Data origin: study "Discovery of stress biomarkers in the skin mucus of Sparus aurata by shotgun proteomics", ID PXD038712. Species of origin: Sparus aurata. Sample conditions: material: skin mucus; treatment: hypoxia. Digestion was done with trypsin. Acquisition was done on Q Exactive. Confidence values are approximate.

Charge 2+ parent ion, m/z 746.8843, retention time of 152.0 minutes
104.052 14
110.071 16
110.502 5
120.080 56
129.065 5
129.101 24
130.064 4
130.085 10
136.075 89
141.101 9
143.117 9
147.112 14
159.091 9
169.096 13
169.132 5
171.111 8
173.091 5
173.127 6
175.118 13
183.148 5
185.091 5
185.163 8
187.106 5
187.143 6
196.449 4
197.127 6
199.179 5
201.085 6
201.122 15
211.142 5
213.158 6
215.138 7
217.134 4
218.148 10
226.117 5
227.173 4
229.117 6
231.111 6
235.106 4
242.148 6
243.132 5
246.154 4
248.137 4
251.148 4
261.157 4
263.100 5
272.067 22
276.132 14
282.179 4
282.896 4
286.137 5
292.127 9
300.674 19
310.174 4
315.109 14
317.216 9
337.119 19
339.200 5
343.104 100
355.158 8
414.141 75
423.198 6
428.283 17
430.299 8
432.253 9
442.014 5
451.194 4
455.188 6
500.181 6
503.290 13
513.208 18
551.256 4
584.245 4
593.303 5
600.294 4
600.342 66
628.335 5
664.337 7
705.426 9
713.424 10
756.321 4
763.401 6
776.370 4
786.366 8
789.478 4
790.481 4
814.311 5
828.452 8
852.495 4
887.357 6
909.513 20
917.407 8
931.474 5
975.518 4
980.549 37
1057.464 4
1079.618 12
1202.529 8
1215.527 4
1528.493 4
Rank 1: C(pyrocam)GAAAVAGFFQIVAK [70%]
Observed mass: 1491.754 Da
Assignments: y1 (147.11) | y2 (218.15) | y3 (317.22) | y4 (430.30) | y6 (705.43) | y7 (852.50) | y8 (909.51) | y9 (980.55) | y10 (1079.62) | b3 (272.07) | b4 (343.10) | b5 (414.14) | b6 (513.21) | b7 (584.25) | y1-H2O (129.10) | y1-NH3 (130.09) | y2-NH3 (201.12) | a4 (315.11) | int(AAV) (242.15) | int(AGF) (276.13) | int(FFQ) (423.20) | imm. F (120.08)